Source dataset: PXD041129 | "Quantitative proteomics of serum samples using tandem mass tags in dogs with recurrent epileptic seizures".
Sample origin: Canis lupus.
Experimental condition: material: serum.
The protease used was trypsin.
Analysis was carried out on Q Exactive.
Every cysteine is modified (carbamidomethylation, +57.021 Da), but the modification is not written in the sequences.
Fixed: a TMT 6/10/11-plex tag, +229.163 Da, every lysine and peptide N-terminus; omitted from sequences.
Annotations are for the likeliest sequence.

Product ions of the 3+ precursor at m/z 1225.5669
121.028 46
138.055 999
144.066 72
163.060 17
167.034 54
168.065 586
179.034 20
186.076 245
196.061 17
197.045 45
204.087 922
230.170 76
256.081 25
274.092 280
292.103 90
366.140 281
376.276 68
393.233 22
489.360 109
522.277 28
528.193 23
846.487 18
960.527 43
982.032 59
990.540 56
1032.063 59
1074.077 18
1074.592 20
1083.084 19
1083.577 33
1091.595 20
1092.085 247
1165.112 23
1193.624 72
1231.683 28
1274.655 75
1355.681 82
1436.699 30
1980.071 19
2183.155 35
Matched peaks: 138.055: HexNAc fragment, 144.066: HexNAc fragment, 168.065: HexNAc-2H2O, 186.076: HexNAc-H2O, 204.087: HexNAc, 230.170: whole tag, 274.092: NeuAc-H2O, 292.103: NeuAc, 366.140: HexHexNAc, 376.276: y1, 393.233: b1, 489.360: y2, 522.277: b2, 528.193: Hex2HexNAc, 846.487: y5, 960.527: y6, 990.540: Y0²⁺, 1092.085: Y1²⁺, 1165.112: Y1+Fuc²⁺, 1193.624: Y2²⁺, 1231.683: y9, 1274.655: Y3²⁺, 1355.681: Y4²⁺, 1436.699: Y5²⁺, 1980.071: Y0, 2183.155: Y1
Proposed peptide: YEN(+1694.60)LSAINNQDIK (90%)
Mods: an N-glycan of composition HexNAc3Hex4Fuc1NeuAc1 on N3
Formula: C146[13C]8H250N24[15N]2O75
Share of listed intensity explained: 91%
Bond coverage: 7 of 12
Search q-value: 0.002
Precursor neutral mass: 3673.679 Da
Order not fixed by the main ion series: N3-L4, S5-I7, N9-D11